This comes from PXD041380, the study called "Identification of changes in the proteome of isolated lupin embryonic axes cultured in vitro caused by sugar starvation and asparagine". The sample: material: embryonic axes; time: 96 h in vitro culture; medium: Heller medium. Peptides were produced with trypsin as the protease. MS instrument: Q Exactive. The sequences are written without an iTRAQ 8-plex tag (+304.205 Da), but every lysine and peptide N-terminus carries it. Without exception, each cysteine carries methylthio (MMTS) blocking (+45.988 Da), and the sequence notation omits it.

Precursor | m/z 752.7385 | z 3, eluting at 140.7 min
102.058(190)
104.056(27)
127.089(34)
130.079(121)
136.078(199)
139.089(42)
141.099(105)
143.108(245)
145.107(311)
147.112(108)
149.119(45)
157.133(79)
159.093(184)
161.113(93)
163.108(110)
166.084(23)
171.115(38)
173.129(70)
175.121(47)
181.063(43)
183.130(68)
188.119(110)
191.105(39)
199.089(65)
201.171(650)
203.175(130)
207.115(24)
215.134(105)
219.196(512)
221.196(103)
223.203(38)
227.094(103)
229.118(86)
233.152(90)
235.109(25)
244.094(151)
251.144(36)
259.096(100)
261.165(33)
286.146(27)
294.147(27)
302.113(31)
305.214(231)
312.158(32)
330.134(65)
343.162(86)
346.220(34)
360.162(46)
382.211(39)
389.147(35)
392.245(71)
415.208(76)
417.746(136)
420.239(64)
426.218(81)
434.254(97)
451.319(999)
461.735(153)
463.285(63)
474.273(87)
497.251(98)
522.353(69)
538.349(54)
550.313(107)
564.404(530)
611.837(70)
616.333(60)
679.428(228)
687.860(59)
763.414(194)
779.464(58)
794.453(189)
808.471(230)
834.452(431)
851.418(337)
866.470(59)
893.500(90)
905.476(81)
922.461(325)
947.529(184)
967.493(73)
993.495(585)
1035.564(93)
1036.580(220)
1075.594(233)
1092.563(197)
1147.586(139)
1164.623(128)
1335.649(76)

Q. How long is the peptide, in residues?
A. 15 residues.

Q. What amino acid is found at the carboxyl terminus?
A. That is lysine (K).

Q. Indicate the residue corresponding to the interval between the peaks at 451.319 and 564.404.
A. A gap of 113.085 fits leucine or isoleucine (L/I), residue mass 113.084.

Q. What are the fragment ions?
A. 451.319 y1, 564.404 y2, 679.428 y3, 808.471 y4, 1036.580 y6, 392.245 b1, 463.285 b2, 550.313 b3, 851.418 b5, 922.461 b6, 993.495 b7, 1092.563 b8, 1335.649 b10, 343.162 int VQD, 389.147 int SWD, 159.093 imm W, 305.214 whole tag

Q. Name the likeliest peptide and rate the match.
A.
1. SASWDAAVQDIEDLK (firm, 99%)

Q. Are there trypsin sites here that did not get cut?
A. There are none.

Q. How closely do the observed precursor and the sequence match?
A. Against the calculated m/z of 752.7371, the error is +1.8 ppm.

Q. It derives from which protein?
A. oligopeptidase A (Lalb_Chr05g0216211, A0A6A5MHW3, Lupinus albus), residues 403 to 417; it is shared, with other genes numbering 1.

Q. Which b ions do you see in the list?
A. b1, b2, b3, b5, b6, b7, b8 and b10.